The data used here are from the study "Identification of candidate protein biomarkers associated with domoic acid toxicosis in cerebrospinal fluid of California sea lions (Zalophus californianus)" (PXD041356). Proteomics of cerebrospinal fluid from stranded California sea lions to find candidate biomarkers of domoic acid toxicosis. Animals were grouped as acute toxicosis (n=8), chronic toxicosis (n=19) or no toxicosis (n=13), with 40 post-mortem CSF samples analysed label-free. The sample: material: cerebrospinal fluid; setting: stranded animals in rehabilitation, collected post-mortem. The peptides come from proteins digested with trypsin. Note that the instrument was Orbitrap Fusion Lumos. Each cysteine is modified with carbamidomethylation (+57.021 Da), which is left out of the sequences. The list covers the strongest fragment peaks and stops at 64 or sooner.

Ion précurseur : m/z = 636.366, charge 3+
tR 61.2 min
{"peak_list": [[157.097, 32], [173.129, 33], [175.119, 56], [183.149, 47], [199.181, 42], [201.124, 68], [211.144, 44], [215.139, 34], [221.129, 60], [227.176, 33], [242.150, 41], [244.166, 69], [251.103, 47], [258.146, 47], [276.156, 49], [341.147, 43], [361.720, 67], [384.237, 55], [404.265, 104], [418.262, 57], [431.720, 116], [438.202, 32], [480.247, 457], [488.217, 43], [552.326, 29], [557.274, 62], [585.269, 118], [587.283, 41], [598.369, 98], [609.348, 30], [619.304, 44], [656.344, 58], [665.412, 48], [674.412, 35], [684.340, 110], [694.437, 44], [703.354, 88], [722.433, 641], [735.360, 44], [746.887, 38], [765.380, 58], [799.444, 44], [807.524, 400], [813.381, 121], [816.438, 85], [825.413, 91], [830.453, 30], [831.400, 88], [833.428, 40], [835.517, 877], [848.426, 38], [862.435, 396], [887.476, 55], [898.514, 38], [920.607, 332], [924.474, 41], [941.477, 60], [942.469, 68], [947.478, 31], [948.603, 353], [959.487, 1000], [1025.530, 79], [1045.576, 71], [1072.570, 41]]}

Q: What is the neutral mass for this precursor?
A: Evaluating 3 × (m/z − 1.00728) gives 1906.076 Da.

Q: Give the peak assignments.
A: 276.156 [y2 +EK]; 765.380 [y6]; 862.435 [y7 +P]; 431.720 [y7^2+]; 959.487 [y8 +P]; 480.247 [y8^2+]; 1072.570 [y9 +L]; 384.237 [b3 +INR]; 552.326 [b5 +PA]; 665.412 [b6 +L]; 722.433 [b7 +G]; 361.720 [b7^2+]; 835.517 [b8 +I]; 418.262 [b8^2+]; 948.603 [b9 +L]; 258.146 [y2-H2O]; 941.477 [y8-H2O]; 694.437 [a7]; 807.524 [a8]; 920.607 [a9]; 183.149 [int LP-CO]; 199.181 [int IL-CO]; 211.144 [int LP]; 227.176 [int IL]; 242.150 [int ALG]; 341.147 [int PEN]; 438.202 [int PPEN]; 488.217 [int PENF]; 585.269 [int PPENF]; 587.283 [int PENFV]; 684.340 [int PPENFV]

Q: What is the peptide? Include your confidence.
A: INRPALGILPPENFVEK (confident)

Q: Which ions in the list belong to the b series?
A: b3, b5, b6, b7, b8 and b9.

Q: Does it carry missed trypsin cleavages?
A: Zero.

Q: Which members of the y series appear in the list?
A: y2, y6, y7, y8 and y9.

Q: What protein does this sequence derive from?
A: 4-aminobutyrate aminotransferase, mitochondrial (ABAT, A0A6J2ELP6), residues 126 to 142.